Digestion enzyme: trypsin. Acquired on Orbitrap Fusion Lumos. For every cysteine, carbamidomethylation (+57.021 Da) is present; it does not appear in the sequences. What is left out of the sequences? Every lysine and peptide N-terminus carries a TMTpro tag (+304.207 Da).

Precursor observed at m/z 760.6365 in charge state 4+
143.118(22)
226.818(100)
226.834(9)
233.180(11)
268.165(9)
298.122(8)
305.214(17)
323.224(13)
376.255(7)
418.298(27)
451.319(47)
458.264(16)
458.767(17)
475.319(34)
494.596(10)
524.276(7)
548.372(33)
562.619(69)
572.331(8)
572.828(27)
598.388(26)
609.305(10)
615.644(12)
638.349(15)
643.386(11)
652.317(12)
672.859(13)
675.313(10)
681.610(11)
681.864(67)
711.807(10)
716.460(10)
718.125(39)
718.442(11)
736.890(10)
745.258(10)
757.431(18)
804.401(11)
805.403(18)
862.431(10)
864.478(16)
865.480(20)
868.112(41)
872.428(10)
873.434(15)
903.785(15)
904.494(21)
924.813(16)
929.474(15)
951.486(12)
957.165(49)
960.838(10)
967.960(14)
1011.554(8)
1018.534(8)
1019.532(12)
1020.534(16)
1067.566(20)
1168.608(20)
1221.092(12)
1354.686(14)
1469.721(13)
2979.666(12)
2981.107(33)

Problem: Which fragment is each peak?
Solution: 643.386 = y5, 757.431 = y6 +N, 904.494 = y7 +F, 1067.566 = y8 +Y, 1168.608 = y9 +T, 1354.686 = y10 +W, 1469.721 = y11 +D, 572.828 = b4^2, 638.349 = b5^2 +M, 681.864 = b6^2 +S, 524.276 = b8^3 +HA, 562.619 = b9^3 +D, 672.859 = b6-H2O^2, 305.214 = intact tag

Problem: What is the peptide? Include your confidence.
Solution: EYKDMSHADWTYFNQLLNR, probability 99%

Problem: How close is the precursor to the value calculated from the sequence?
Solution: Taking 760.6374 as the calculated m/z, the error equals -1.2 ppm.

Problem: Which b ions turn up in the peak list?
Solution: b4, b5, b6, b8 and b9.